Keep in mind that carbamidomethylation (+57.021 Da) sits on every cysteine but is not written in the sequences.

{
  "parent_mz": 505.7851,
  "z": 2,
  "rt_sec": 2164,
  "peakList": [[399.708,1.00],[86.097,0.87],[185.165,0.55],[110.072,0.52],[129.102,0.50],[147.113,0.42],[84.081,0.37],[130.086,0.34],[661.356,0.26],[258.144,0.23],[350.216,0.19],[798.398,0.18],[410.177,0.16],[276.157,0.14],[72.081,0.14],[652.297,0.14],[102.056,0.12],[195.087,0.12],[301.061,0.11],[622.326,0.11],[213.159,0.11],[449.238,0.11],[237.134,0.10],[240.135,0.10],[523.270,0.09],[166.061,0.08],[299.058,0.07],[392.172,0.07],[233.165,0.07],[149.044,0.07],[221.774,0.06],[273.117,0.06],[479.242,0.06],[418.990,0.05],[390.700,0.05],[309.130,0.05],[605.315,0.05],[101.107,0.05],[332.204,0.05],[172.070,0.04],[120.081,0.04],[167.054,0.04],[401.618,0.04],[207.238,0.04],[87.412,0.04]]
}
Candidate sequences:
1. IVHGNTLEK | high, 99%
Modified residues: none; Precursor error: +0.0 ppm; Share of listed intensity explained: 85%; Cleavages seen: 6 of 8; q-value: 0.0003; Protein match: site-specific DNA-methyltransferase (adenine-specific) (hsdM, A0A0H2ZNQ8); Stretches of unproven order: G4-T6
What each peak is: {"72.081": "immonium V", "84.081": "immonium K-NH3", "86.097": "immonium L/I", "101.107": "immonium K", "102.056": "immonium E", "110.072": "immonium H", "129.102": "y1-H2O", "130.086": "y1-NH3", "147.113": "y1", "172.070": "int(GN)", "185.165": "a2", "195.087": "int(HG)", "213.159": "b2", "237.134": "y4-NH3++", "258.144": "y2-H2O", "273.117": "int(GNT)", "276.157": "y2", "309.130": "int(HGN)", "332.204": "b3-H2O", "350.216": "b3", "390.700": "y7-H2O++", "399.708": "y7++", "410.177": "int(HGNT)", "449.238": "y8++", "605.315": "b6-NH3", "622.326": "b6", "661.356": "y6", "798.398": "y7"}

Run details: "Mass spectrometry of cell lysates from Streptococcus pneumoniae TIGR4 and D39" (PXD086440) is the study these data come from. The study's record names Streptococcus pneumoniae TIGR4 and Streptococcus pneumoniae D39. Digestion of the proteins employed trypsin. Which instrument? Q Exactive HF.